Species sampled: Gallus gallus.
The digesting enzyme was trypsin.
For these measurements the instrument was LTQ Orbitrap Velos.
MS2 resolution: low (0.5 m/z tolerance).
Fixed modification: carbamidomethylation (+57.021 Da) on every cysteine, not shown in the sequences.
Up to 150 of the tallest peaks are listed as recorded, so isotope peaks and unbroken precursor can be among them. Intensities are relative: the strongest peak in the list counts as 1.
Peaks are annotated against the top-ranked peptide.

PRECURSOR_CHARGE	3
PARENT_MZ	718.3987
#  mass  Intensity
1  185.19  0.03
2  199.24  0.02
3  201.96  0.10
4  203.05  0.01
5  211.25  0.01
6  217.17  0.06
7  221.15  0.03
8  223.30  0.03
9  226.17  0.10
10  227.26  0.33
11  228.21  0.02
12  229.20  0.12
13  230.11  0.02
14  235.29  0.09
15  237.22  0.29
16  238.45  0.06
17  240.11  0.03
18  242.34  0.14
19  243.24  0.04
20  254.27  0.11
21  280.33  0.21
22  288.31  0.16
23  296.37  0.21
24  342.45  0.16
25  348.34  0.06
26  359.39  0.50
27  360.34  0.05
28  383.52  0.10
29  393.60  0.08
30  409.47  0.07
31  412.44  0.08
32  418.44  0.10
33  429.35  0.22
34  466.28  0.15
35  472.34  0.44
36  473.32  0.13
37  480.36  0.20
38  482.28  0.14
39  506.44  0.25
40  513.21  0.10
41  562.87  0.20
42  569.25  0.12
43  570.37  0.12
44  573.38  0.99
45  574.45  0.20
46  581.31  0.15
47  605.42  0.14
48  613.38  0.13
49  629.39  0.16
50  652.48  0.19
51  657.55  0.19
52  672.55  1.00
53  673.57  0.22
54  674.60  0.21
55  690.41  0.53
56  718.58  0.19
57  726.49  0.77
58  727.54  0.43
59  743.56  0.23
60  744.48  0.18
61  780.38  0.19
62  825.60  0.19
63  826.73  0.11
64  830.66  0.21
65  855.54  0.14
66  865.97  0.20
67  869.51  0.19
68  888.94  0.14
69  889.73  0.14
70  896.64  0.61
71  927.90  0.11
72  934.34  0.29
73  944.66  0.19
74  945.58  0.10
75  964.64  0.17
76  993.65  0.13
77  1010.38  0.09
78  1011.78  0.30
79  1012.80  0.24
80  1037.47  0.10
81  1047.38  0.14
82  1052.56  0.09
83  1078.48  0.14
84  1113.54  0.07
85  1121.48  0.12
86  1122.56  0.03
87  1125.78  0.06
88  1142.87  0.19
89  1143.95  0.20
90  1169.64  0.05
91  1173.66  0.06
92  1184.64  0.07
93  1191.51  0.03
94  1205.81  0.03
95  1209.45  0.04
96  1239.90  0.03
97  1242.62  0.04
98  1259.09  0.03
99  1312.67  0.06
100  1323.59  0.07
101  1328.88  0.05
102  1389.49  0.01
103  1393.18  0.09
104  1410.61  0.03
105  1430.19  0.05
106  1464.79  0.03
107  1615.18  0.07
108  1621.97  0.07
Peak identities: y2 = 288.31, y3 = 359.39, y4 = 472.34, y5 = 573.38, y6 = 672.55, y7 = 743.56, y8 = 830.66, y9 = 944.66, y11 = 1142.87, y12^2 = 629.39, y13 = 1328.88, b2 = 227.26, b4 = 429.35, b6 = 613.38, b7 = 726.49, b8 = 825.60, b9 = 896.64, b10^2 = 506.44, b12^2 = 605.42, y11-NH3 = 1125.78, b10-H2O = 993.65, b15-NH3 = 1464.79, a2 = 199.24, b10 or y20-H2O^2 = 1011.78, y3 M+1 = 360.34, y4 M+1 = 473.32, y5 M+1 = 574.45, y6 M+1 = 673.57, b7 M+1 = 727.54, b8 M+1 = 826.73, y9 M+1 = 945.58
Matches: {"ILDSPSIVADPTNSAVTLALR": "near certain"}
Mods: none | Calculated mass: 2152.1739 Da | Share of listed intensity explained: 50% | Bonds covered: 15 of 20 | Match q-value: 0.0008 | Protein: Guanine nucleotide-binding protein-like 3 (GNL3, F1NLK0) | Location: 304-324 | Measured neutral mass: 2152.174 Da